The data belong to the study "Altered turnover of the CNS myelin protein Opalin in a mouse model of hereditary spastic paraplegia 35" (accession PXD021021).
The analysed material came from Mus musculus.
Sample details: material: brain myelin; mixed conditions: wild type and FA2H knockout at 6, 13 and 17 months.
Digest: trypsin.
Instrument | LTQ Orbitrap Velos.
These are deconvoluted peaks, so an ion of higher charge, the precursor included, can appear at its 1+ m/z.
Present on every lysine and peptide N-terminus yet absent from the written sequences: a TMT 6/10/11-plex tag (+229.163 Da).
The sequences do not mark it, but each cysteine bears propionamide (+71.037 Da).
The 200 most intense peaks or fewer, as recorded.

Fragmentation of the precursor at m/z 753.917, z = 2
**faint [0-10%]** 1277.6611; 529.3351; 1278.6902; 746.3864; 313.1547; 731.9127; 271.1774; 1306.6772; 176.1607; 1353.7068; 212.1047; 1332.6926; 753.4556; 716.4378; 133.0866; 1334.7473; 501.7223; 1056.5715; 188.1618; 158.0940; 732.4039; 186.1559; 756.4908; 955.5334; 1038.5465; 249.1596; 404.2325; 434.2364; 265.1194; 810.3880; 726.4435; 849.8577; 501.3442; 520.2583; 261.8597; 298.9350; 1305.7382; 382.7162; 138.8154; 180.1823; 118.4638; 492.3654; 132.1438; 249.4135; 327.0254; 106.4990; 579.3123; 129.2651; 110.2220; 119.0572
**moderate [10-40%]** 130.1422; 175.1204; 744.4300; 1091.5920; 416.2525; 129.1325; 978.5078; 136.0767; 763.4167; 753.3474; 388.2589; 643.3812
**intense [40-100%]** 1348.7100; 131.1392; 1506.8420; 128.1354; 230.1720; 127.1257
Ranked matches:
1. WLNTPNTYLR, probability 0.99
Modified residues: only the fixed ones
Theoretical neutral mass: 1505.8194 Da
Cleavages seen: 7 of 9
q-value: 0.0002
From protein: Beta-adducin (Add2, Q9QYB8)
Position in protein: 433-442
Organism: Mus musculus
Neutral mass: 1505.819 Da
Order not shown by the fragments: P5-N6, Y8-L9
Interpreted peaks: 127.1257: reporter ion; 128.1354: reporter ion; 129.1325: reporter ion; 130.1422: reporter ion; 131.1392: reporter ion; 132.1438: reporter ion iso1; 136.0767: immonium Y; 158.0940: y1-17; 175.1204: y1; 230.1720: whole tag; 271.1774: y2-17; 313.1547: NTP internal; 388.2589: a1; 416.2525: b1; 501.3442: a2; 529.3351: b2; 643.3812: b3; 716.4378: a4; 744.4300: b4; 746.3864: y6-17; 763.4167: y6; 955.5334: b6; 978.5078: y8; 1056.5715: b7; 1091.5920: y9; 1506.8420: precursor